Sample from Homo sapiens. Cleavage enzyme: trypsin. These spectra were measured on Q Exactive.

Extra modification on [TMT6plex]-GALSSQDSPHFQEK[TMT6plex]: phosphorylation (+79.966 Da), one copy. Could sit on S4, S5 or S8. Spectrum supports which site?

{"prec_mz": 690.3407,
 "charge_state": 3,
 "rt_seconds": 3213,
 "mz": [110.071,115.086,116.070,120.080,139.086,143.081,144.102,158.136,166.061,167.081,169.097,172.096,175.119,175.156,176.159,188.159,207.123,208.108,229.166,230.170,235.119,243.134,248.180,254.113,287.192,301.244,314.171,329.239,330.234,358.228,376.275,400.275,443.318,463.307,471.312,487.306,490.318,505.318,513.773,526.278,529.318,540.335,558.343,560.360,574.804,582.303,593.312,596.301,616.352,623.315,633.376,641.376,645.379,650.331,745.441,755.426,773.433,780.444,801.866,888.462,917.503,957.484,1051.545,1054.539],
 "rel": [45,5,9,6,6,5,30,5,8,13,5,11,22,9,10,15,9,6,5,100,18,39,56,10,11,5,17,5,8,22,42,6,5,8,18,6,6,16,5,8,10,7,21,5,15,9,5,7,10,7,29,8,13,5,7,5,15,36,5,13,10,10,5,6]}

Modification site S8, peptide [TMT6plex]-GALSSQDS[Phospho]PHFQEK[TMT6plex]. S8 accounts for b5 at 645.379, b6 at 773.433 and b7 at 888.462, which S5 cannot do. A fit to b4 at 558.343, b6 at 773.433 and b7 at 888.462 is obtained with S8 and not with S4.

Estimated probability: 0.99
Fragment annotation: 230.170 is cleaved tag, 110.071 is H immonium, 376.275 is y1, 780.444 is y4, 633.376 is y3, 358.228 is b2, 558.343 is b4, 471.312 is b3, 235.119 is PH internal, 505.318 is y2, 773.433 is b6, 888.462 is b7, 645.379 is b5, 287.192 is b1, 616.352 is y3-NH3, 957.484 is b8-H3PO4, 917.503 is y5, 207.123 is PH-CO internal, 330.234 is a2, 596.301 is b10-H3PO4 2+, 745.441 is a6, 540.335 is b4-H2O, 487.306 is y2-H2O, 1054.539 is b9-H3PO4, 120.080 is F immonium, 755.426 is b6-H2O, 443.318 is a3